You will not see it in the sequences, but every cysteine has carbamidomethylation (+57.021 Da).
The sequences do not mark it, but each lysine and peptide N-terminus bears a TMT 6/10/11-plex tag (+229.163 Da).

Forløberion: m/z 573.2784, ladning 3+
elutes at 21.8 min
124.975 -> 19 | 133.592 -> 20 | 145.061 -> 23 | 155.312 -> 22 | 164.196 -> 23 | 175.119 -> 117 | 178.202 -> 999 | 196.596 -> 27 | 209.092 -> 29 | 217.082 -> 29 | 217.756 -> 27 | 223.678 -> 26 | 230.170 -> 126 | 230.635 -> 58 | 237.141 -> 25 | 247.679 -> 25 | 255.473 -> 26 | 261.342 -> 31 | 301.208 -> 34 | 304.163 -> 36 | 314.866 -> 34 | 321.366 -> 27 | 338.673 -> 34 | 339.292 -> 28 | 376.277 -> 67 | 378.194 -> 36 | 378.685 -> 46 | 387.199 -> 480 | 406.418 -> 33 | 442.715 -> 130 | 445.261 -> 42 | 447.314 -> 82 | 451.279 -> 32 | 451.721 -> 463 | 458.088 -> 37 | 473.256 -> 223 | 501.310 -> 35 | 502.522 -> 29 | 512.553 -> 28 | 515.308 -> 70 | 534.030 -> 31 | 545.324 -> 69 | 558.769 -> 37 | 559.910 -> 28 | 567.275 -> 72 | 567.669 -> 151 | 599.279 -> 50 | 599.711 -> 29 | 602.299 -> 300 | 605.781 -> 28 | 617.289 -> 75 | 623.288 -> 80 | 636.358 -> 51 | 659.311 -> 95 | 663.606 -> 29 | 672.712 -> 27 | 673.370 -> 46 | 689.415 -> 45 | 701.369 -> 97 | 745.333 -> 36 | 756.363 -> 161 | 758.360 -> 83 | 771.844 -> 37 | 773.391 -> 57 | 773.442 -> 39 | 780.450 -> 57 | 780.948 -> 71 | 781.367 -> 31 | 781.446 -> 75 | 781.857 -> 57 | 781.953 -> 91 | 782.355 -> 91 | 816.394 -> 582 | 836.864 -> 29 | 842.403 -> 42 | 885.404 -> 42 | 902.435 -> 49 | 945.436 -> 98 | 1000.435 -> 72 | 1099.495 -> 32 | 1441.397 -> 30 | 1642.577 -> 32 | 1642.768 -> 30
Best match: AGDEVDEPSERER, 99%
Modifications: only the fixed ones
Elemental formula: C66[13C]4H113N20[15N]O29
Share of listed intensity explained: 54%
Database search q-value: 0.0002
Precursor neutral mass: 1716.813 Da
Fragment annotation: 175.119 y1 | 304.163 y2 | 230.635 y3(2+) | 338.673 y5(2+) | 773.391 y6 | 387.199 y6(2+) | 902.435 y7 | 451.721 y7(2+) | 558.769 y9(2+) | 623.288 y10(2+) | 301.208 b1 | 473.256 b3 | 602.299 b4 | 701.369 b5 | 816.394 b6 | 945.436 b7 | 659.311 y5-17 | 756.363 y6-17 | 378.194 y6-18(2+) | 378.685 y6-17(2+) | 885.404 y7-17 | 442.715 y7-18(2+) | 1000.435 y8-17 | 1099.495 y9-17 | 445.261 a3 | 673.370 a5 | 567.275 parent-18(3+) | 217.082 SE internal | 599.279 PSERE internal | 230.170 tag ion

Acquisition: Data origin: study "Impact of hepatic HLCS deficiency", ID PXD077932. The sample was sourced from Mus musculus. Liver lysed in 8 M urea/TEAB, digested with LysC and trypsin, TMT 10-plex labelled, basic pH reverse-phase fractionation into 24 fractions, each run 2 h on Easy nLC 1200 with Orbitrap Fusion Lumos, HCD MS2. Experimental condition: run type: fraction series; material: liver; genotype: Hlcs floxed; time: 24 h fasted; tmt mix: eGFP-injected control and iCre-injected Hlcs liver knockout; fraction: 6. Cleaved with trypsin. The instrument was Orbitrap Fusion Lumos, and the fragmentation method was HCD.